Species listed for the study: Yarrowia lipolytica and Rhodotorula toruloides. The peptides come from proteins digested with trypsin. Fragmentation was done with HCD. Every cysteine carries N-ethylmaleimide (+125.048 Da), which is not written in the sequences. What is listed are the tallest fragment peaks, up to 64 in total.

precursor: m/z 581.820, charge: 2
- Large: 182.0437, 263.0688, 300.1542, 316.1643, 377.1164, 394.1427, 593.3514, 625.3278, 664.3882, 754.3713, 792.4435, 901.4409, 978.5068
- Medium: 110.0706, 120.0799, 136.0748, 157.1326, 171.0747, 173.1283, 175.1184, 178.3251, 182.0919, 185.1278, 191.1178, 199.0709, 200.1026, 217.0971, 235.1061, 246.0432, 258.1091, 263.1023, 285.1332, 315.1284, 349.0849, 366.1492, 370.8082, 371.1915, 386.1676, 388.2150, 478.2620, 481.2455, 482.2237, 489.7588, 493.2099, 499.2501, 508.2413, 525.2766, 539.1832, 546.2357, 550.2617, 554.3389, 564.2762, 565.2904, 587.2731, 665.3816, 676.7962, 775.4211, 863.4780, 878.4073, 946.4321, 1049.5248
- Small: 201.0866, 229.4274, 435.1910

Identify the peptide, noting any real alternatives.
LADAQAPAHIR
Probability: 99%

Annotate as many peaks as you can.
593.3514 -> y5, 664.3882 -> y6, 792.4435 -> y7, 978.5068 -> y9, 300.1542 -> b3, 157.1326 -> a2, 185.1278 -> b2, 525.2766 -> y10 2+, 489.7588 -> y9 2+, 175.1184 -> y1, 499.2501 -> b5, 863.4780 -> y8, 371.1915 -> b4, 110.0706 -> immonium H, 315.1284 -> DAQ internal, 388.2150 -> y7-NH3 2+, 258.1091 -> ADA internal, 775.4211 -> y7-NH3, 482.2237 -> b5-NH3, 386.1676 -> ADAQ internal

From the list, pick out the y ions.
y1, y5, y6, y7, y8, y9 and y10.